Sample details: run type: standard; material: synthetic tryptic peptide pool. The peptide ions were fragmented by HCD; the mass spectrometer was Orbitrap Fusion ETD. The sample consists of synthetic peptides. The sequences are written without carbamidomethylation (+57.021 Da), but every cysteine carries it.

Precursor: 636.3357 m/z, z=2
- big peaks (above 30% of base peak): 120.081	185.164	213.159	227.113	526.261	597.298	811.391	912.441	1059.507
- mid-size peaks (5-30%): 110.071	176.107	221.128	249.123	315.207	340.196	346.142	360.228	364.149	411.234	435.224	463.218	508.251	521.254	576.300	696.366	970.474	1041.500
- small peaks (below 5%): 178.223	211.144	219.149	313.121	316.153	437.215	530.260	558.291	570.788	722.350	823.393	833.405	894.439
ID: LVFTDVAN[+0.9840]AIHA - 99%
Modifications: deamidation on N8; Elemental formula: C58H90N14O18; Calculated mass: 1270.6558 Da; Matched intensity: 91%; Cleavages seen: 9 of 11; Observed mass: 1270.657 Da; Residues the ladder does not order: L1-V2, H11-A12
Peaks accounted for:
| m/z | ion |
|---|---|
| 185.16 | a2+ |
| 1059.51 | y10+ |
| 213.16 | b2+ |
| 597.30 | y6+ |
| 912.44 | y9+ |
| 227.11 | y2+ |
| 811.39 | y8+ |
| 526.26 | y5+ |
| 120.08 | immonium F |
| 696.37 | y7+ |
| 364.15 | internal-FTD |
| 249.12 | internal-FT |
| 221.13 | internal-FT-CO |
| 411.23 | y4+ |
| 521.25 | y10-H2O++ |
| 340.20 | y3+ |
| 1041.50 | y10-H2O+ |
| 360.23 | b3+ |
| 576.30 | b5+ |
| 110.07 | immonium H |
| 463.22 | internal-VFTD |
| 530.26 | y10++ |
| 570.79 | y11-H2O++ |
| 437.22 | internal-N[+0.9840]AIH |
| 558.29 | b5-H2O+ |